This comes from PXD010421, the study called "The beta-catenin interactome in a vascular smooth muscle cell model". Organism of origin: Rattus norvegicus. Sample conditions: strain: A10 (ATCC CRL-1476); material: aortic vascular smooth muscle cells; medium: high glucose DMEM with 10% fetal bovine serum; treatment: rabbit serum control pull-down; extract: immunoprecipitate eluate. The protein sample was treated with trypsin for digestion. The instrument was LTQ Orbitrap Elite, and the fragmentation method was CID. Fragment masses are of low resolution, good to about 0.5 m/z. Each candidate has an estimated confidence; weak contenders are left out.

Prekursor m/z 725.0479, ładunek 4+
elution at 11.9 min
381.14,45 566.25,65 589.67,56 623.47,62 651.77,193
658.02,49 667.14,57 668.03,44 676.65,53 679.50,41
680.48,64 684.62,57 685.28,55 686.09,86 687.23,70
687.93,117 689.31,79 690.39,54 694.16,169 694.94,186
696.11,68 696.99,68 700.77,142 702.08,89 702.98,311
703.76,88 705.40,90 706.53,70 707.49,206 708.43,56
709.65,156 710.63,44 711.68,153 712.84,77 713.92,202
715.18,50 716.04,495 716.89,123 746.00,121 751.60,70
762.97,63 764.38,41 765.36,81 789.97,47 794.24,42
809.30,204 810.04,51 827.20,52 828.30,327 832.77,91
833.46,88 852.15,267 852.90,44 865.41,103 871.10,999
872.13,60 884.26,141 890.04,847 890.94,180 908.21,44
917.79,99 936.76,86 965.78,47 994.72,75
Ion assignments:
y3 +PHK: 381.14
y13(2+): 651.77
y19(2+): 852.15
y27(3+): 809.30
y28(3+) +G: 828.30
y30(3+) +NA: 890.04
b7: 716.04
b18(2+): 762.97
b7 13C: 716.89
Assignment: TENAGDQH[Carbamidomethyl]GGGGGGGSGAAGGGGGENYDDPHK
Posterior probability: 30%
Other candidates: [Carbamidomethyl]-TENAGDQHGGGGGGGSGAAGGGGGENYDDPHK [20%]; TE[Carbamidomethyl]NAGDQHGGGGGGGSGAAGGGGGENYDDPHK [10%]; TENAGD[Carbamidomethyl]QHGGGGGGGSGAAGGGGGENYDDPHK [5%]
Precursor neutral mass: 2896.162 Da